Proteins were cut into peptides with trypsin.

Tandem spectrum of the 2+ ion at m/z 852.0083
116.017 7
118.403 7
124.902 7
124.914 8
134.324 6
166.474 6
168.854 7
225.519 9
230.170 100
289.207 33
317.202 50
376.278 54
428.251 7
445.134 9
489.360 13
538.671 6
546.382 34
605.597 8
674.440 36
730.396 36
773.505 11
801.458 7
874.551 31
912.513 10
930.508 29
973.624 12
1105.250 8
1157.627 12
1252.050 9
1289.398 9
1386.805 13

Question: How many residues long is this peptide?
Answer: The peptide has 12 residues.

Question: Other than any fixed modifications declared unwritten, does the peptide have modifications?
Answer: Yes; a TMT 6/10/11-plex tag on the N-terminus and a TMT 6/10/11-plex tag on K12.

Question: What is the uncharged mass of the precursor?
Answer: In daltons, 1702.002, from (m/z − 1.00728) × 2.

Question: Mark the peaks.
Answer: 230.170 [intact tag], 289.207 [a1], 317.202 [b1], 376.278 [y1], 428.251 [int(VTVQ)], 489.360 [y2], 546.382 [y3], 674.440 [y4], 730.396 [b5], 773.505 [y5], 874.551 [y6], 912.513 [b7-H2O], 930.508 [b7], 973.624 [y7], 1157.627 [b9], 1386.805 [y11]

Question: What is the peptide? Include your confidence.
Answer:
1) [TMT6plex]-SPTNTVTVQGLK[TMT6plex] (99%)

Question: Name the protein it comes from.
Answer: Ephrin type-B receptor 2 (EPHB2, P29323), residues 488 to 499.

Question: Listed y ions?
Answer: y1, y2, y3, y4, y5, y6, y7 and y11.